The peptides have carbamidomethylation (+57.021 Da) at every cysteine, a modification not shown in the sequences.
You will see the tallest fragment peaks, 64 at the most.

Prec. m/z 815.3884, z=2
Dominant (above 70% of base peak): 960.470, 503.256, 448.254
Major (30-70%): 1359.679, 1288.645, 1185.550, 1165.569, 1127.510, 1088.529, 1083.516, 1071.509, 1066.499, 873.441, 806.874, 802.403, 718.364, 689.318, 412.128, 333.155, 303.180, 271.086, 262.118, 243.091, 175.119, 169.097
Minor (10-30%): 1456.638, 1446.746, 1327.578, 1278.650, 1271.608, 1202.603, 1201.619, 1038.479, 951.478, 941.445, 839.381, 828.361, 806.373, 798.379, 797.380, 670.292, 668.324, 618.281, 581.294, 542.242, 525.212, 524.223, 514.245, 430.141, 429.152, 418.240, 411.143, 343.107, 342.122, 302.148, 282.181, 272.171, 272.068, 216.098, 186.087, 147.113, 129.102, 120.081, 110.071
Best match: no peptide assigned

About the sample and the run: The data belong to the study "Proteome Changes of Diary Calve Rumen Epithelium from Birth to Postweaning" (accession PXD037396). Sample organism: Bos taurus. Experimental condition: strain: Holstein; material: rumen epithelium. Protease: trypsin. Fragmentation: HCD; instrument: Q Exactive HF.